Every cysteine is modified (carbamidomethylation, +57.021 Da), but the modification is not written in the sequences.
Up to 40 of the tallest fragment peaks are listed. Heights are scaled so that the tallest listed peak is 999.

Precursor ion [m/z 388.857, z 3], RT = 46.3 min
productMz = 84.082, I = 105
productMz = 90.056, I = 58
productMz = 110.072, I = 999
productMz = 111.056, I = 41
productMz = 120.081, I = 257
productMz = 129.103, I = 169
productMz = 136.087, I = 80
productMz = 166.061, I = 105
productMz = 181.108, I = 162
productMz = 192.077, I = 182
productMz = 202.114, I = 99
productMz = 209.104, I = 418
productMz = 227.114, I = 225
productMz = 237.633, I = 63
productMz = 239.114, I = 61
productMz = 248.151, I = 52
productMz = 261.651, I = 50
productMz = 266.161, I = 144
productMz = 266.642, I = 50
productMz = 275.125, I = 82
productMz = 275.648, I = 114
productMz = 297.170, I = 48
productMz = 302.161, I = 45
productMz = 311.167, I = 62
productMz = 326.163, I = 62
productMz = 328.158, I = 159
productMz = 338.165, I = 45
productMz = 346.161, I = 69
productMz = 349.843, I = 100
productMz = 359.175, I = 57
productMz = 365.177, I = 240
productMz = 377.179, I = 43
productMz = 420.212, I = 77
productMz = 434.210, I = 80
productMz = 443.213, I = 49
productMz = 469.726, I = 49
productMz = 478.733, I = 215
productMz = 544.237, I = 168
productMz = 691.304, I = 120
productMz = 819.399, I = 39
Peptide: AHHKFSETHA (very strong, 99%)
PTMs: none
Molecular formula: C51H73N17O15
Share of listed intensity explained: 71%
Protein: Stearoyl-CoA desaturase (SCD, O00767)
Organism: Homo sapiens
Precursor neutral mass: 1163.549 Da
Peak identities:
| m/z | ion |
|---|---|
| 90.056 | y1 +A |
| 227.114 | y2 +H |
| 328.158 | y3 +T |
| 544.237 | y5 +SE |
| 691.304 | y6 +F |
| 819.399 | y7 +K |
| 478.733 | y8²⁺ +H |
| 365.177 | y9³⁺ +H |
| 209.104 | b2 +AH |
| 346.161 | b3 +H |
| 237.633 | b4²⁺ +K |
| 311.167 | b5²⁺ +F |
| 469.726 | b8²⁺ +SET |
| 302.161 | b5-H2O²⁺ |
| 181.108 | a2 |
| 239.114 | internal-TH |
| 266.161 | internal-HK |
| 275.125 | internal-HH |
| 84.082 | imm K-NH3 |
| 110.072 | imm H |
| 120.081 | imm F |

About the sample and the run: Derived from Homo sapiens. Recorded for this sample: material: glioblastoma cell line cells. Which fragmentation method? HCD.